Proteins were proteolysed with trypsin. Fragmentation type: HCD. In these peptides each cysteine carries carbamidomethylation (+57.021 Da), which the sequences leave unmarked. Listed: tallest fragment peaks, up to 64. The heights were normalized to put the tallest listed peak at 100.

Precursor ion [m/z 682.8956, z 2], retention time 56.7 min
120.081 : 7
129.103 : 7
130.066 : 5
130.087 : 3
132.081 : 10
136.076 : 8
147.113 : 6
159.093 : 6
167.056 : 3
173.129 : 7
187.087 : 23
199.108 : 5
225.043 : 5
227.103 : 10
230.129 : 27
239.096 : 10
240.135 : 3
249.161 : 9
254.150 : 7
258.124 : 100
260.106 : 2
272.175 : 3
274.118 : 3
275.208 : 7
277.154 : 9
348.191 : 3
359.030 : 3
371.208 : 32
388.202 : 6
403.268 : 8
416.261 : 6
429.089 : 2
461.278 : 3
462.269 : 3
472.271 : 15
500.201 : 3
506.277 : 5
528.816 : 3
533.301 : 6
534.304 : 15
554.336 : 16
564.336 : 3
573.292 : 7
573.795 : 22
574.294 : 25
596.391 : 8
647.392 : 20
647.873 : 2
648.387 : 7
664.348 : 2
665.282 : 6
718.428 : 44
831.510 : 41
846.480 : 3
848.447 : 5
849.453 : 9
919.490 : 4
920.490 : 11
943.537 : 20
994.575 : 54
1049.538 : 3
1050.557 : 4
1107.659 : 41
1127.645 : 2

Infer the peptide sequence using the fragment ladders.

Precursor record: m/z 682.8956 | charge 2+ | neutral mass 1363.777 Da.

Reading from the C-terminal end, the y series starts at water plus a proton (19.018):
y1 147.113: +128.095 = K
y2 275.208: +128.095 = K
y3 403.268: +128.060 = Q
y4 534.304: +131.036 = M
y5 647.392: +113.088 = L/I
y6 718.428: +71.036 = A
y7 831.510: +113.082 = L/I
y8 994.575: +163.065 = Y
y9 1107.659: +113.084 = L/I
From the final y ion to the full peptide (MH+): 257.12 = tentatively A + W, or E + K, order unknown

Starting from a proton (1.007), the b series reads from the N-terminus:
b2 258.124: +257.117 = tentatively A + W, or E + Q, order unknown
b3 371.208: +113.084 = L/I

What the steps support is [257.117]LYLALMQKK; they leave the rest open. Mass does not tell L from I, so L stands for either.

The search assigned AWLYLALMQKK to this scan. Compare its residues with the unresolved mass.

257.117 = AW (calculated 257.116)
Whole peptide: calculated 1363.769 Da, measured 1363.777.

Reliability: confident, 99%
Annotated peaks:
- y(1), 147.113
- y(2), 275.208
- y(3), 403.268
- y(4), 534.304
- y(5), 647.392
- y(6), 718.428
- y(7), 831.510
- y(7)(2+), 416.261
- y(8), 994.575
- y(9), 1107.659
- y(9)(2+), 554.336
- b(2), 258.124
- b(3), 371.208
- y(1)-H2O, 129.103
- y(1)-NH3, 130.087
- a(2), 230.129
- int LY-CO, 249.161
- int MQ, 260.106
- int LY, 277.154
- int YLA, 348.191
- int MQK, 388.202
- int LYLA, 461.278
- imm(Y), 136.076
- imm(W), 159.093